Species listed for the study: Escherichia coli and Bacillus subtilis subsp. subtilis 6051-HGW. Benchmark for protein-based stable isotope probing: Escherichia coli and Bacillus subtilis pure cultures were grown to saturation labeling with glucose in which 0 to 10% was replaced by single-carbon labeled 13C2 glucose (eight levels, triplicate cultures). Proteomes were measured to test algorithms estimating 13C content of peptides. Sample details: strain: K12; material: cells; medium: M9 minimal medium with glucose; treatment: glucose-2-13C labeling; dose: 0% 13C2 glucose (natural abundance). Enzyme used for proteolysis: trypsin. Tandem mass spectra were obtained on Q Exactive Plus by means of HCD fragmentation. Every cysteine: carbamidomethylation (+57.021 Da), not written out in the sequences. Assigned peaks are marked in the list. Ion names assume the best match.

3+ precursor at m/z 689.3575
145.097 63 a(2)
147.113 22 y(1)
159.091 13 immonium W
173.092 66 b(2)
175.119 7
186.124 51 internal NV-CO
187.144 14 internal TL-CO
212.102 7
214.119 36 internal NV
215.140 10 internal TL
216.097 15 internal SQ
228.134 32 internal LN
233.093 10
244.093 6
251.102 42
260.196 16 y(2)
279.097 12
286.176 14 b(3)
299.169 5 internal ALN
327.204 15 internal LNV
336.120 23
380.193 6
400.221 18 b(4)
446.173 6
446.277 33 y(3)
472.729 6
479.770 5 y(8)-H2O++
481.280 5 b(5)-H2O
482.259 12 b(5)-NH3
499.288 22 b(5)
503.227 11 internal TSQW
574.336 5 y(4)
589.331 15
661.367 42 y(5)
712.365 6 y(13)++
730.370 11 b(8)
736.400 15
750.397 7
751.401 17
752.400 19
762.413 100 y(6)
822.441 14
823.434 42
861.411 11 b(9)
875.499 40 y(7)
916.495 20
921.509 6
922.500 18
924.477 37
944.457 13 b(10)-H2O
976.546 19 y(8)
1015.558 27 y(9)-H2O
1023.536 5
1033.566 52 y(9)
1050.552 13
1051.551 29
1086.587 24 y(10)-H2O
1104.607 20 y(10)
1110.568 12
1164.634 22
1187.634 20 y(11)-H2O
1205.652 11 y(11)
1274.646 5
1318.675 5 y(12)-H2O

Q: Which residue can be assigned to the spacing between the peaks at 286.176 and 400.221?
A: The peaks are 114.045 apart, matching asparagine (N) with residue mass 114.043.

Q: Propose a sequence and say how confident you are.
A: TALNVSGSMTAGTLTSQWLK (prob. 0.99)
Further peaks fit a co-eluting peptide: DYGVGSDVYSVTSFTELAR, charge 3, m/z 689.33; its peaks: y(1) = 175.119 | b(2) = 279.097 | b(3) = 336.120 | y(5) = 589.331 | y(6) = 736.400 | y(7) = 823.434 | y(8) = 924.477